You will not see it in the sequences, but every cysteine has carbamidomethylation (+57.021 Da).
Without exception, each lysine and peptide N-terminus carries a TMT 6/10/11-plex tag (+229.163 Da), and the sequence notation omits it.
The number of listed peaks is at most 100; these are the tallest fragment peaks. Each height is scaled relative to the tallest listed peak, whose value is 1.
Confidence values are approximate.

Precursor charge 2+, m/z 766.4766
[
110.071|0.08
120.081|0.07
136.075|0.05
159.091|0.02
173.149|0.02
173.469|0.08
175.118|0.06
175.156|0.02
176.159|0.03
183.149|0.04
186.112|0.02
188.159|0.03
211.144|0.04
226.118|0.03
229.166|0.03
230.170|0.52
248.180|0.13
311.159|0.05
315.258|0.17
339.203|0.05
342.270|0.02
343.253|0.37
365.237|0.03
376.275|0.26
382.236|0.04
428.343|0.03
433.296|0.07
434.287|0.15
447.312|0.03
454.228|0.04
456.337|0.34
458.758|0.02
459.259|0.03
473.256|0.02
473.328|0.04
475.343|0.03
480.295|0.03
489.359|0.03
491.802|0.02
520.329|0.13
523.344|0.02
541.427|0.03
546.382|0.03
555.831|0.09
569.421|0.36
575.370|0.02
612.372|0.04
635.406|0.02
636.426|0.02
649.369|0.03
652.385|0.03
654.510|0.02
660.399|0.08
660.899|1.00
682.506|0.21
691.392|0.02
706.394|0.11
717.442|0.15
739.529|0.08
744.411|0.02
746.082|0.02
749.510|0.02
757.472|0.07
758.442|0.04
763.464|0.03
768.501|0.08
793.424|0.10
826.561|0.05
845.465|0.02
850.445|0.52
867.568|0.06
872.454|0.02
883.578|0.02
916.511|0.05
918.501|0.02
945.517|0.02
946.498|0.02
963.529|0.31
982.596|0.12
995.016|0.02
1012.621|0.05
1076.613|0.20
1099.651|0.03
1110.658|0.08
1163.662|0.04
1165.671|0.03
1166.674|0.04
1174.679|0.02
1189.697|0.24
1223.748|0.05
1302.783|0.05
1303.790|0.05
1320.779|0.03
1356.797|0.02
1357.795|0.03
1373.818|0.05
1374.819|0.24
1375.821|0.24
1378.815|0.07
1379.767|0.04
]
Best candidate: ILLLGSGESGK [confident, 99%]
Mods: only the fixed ones; Molecular formula: C63[13C]8H124N14[15N]2O20; Monoisotopic mass: 1530.9387 Da; Share of listed intensity explained: 49%; Backbone bonds with an ion: 10 of 10; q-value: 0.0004; Source protein: Guanine nucleotide-binding protein alpha-3 subunit (CTHT_0039140, G0S3W7); Protein's organism: Chaetomium thermophilum; Neutral mass: 1530.939 Da
Identified fragments: y1 at 376.275, y2 at 433.296, y3 at 520.329, y4 at 649.369, y5 at 706.394, y6 at 793.424, y7 at 850.445, y8 at 963.529, y9 at 1076.613, y10 at 1189.697, b1 at 343.253, b2 at 456.337, b3 at 569.421, b4 at 682.506, b5 at 739.529, b6 at 826.561, b7 at 883.578, b8 at 1012.621, b9 at 1099.651, y8-H2O at 945.517, y8-NH3 at 946.498, a1 at 315.258, a2 at 428.343, a3 at 541.427, a4 at 654.510, parent-H2O^2 at 757.472, cleaved tag at 230.170

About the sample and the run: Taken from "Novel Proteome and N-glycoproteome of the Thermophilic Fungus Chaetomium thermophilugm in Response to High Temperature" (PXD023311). The sample was obtained from Thermochaetoides thermophila. The sample: strain: CGMCC 3.17990; material: mycelium; medium: CCM medium; time: 3 days growth; temperature: 30, 50 and 55 °C mixed in one TMT set; fraction: 2. Digestion of the proteins employed trypsin. Recorded with HCD fragmentation (instrument: Q Exactive Plus).